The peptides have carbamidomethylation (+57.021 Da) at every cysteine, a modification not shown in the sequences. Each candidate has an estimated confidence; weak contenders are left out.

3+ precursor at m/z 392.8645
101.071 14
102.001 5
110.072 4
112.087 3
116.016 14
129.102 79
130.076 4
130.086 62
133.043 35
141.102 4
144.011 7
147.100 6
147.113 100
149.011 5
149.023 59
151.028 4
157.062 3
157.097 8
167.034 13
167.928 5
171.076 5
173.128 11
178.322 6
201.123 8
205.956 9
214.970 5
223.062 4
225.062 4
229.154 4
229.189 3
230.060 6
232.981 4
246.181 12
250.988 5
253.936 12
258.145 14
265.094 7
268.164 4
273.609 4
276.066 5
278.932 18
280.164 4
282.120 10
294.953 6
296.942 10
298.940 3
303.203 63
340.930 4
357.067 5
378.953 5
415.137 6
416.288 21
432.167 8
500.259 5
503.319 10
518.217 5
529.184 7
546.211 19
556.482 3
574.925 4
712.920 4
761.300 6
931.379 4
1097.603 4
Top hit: CDRNQSIGVK (almost certain)
Share of listed intensity explained: 64%
Neutral mass: 1175.572 Da
Identified fragments: {"y1": 147.113, "y2": 246.181, "y3": 303.203, "y4": 416.288, "y5": 503.319, "b2": 276.066, "b3": 432.167, "b4": 546.211, "b4^2+": 273.609, "b6": 761.300, "y1-H2O": 129.102, "y1-NH3": 130.086, "y2-NH3": 229.154, "y9-NH3^2+": 500.259, "b3-NH3": 415.137, "b4-NH3": 529.184, "b4-NH3^2+": 265.094, "a1": 133.043, "a4": 518.217, "internal GV": 157.097, "internal SI-CO": 173.128, "internal SI": 201.123, "internal SIG": 258.145, "imm(Q)": 101.071, "imm(R-NH3)": 112.087}

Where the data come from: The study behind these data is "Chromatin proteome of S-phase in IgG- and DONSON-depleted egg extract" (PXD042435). Sample organism: Xenopus laevis. The sample: material: egg extract replicating chromatin; fraction: band 10. Protein digestion was performed with trypsin. Instrument of acquisition: Orbitrap Fusion Lumos.